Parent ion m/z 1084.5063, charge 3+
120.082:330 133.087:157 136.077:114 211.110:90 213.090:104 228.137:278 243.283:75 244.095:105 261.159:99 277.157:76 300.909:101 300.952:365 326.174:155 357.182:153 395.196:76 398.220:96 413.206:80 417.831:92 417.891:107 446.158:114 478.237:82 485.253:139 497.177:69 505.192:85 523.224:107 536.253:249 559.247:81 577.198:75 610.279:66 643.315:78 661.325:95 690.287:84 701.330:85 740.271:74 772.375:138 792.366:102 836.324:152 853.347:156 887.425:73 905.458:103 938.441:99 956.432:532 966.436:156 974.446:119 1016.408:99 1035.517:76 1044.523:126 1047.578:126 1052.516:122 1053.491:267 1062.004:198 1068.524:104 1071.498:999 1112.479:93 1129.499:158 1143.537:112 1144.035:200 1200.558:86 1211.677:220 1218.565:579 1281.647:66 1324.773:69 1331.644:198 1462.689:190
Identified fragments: y3+ 261.16, y4+ 398.22, y5+ 485.25, y7+ 701.33, y8+ 772.38, y9+ 974.45, y10+ 1071.50, y10++ 536.25, y11+ 1218.57, y12+ 1331.64, y13+ 1462.69, y19++ 1062.00, y20++ 1143.54, b2+ 228.14, b3+ 357.18, b5+ 559.25, b6+ 690.29, b7+ 853.35, b8+ 966.44, b9+ 1129.50, y9-H2O+ 956.43, y10-H2O+ 1053.49, y11-H2O+ 1200.56, b2-NH3+ 211.11, b7-NH3+ 836.32, b9-NH3+ 1112.48, a8+ 938.44, int. PD 213.09, int. NE 244.10, int. YL 277.16, int. PDL 326.17, int. PDLS 413.21, int. NESD 446.16, int. SDMY 497.18, int. PDLSTF 661.33, Imm-F 120.08, Imm-Y 136.08, y20++ isotope 1144.04
Proposed peptide: INESDMYLYPDLSTFMIFPW[+15.9949]ATDSHGGK [98%]
PTMs: oxidation on W20 | Elemental formula: C148H211N33O46S2 | Intensity explained: 71% | Source protein: Glutamine synthetase (glnA, A0AB35FXQ4) | Location: 65-92 | Measured neutral mass: 3250.497 Da | Residues whose order the peaks leave open: I1-N2, S4-D5, P10-F15, T22-D23, G26-K28

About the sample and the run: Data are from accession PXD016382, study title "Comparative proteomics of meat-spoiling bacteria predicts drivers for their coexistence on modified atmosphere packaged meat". Conditions of this sample: material: bacterial cells; medium: meat simulation medium; time: exponential growth phase. Digested with trypsin. Instrument = Q Exactive HF-X; fragmentation = HCD.